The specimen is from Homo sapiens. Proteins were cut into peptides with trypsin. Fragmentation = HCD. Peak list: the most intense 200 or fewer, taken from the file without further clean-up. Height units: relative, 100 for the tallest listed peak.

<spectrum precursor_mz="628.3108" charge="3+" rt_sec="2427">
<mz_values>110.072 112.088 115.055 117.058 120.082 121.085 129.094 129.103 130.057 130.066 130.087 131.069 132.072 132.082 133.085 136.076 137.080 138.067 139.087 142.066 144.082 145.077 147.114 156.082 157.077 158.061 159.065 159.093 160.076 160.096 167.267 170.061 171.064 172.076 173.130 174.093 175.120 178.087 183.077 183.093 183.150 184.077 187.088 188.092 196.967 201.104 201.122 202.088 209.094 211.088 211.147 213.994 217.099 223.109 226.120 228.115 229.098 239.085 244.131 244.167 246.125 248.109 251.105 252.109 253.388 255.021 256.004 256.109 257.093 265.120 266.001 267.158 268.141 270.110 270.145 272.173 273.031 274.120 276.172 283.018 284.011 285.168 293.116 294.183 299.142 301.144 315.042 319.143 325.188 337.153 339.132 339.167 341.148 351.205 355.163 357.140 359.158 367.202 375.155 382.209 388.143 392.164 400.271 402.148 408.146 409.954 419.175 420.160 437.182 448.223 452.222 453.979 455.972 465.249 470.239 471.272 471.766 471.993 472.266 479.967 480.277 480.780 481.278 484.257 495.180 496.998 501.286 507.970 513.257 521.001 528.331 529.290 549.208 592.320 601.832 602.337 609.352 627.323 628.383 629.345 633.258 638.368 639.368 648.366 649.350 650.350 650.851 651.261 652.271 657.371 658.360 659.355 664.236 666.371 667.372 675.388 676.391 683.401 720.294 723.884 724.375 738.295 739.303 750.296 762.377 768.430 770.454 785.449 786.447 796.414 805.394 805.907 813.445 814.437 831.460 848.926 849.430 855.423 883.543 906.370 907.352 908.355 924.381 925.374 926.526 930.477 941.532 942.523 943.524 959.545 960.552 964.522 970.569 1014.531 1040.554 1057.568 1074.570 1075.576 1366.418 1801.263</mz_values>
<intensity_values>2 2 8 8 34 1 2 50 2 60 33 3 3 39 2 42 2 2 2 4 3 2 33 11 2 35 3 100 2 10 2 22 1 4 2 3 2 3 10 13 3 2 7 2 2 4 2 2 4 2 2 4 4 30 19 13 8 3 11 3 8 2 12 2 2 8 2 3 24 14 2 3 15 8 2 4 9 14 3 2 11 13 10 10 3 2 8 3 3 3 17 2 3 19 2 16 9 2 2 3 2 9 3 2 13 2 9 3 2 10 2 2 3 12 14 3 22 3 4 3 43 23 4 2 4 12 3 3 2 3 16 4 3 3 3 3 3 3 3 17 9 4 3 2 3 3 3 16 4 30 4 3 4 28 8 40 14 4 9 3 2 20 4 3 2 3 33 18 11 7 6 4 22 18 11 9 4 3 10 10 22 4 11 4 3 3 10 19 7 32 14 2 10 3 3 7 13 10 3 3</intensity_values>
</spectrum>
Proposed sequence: WSYEDKDQRPLNGFK
Reliability: near certain, 99%
PTMs: none; Chemical formula: C85H123N23O26; Intensity explained: 41%; From protein: MMS19 nucleotide excision repair protein homolog (MMS19, Q96T76); Residues: 427-441; Species: Homo sapiens; Observed mass: 1881.911 Da; Residues whose order the peaks leave open: Q8-R9, P10-L11
Fragment matches: immonium W 159.09; y(1)-H2O 129.10; y(8)(2+) 480.28; immonium Y 136.08; y(6) 675.39; immonium F 120.08; y(1) 147.11; y(1)-NH3 130.09; y(8) 959.55; y(8)(2+)+i 480.78; b(7)-NH3 907.35; y(8)-NH3(2+) 471.77; y(8)-NH3 942.52; y(3) 351.21; y(8)+i 960.55; y(6)+i 676.39; b(2) 274.12; y(9) 1074.57; internal-YED 408.15; y(4) 465.25; b(7) 924.38; b(7)-H2O 906.37; y(4)-NH3 448.22; y(9)+i 1075.58; y(2) 294.18; immonium W+i 160.10; internal-DKD 359.16; b(3)-H2O 419.18; y(14)(2+) 848.93; a(2) 246.13; y(8)-NH3+i 943.52; y(8)(2+)+2i 481.28; y(6)-NH3 658.36; y(14)(2+)+i 849.43; b(7)-NH3+i 908.36; y(8)-NH3(2+)+i 472.27; y(10)(2+)+i 602.34; b(2)-H2O 256.11; y(11)(2+) 659.36; internal-PLN 325.19; internal-NGF 319.14; y(11)-H2O(2+) 650.35; y(11)-H2O(2+)+i 650.85; internal-PLNG 382.21; y(2)-H2O 276.17; y(10)(2+) 601.83; y(12)(2+) 723.88; b(3) 437.18; immonium Y+i 137.08; immonium R-NH3 112.09; immonium F+i 121.09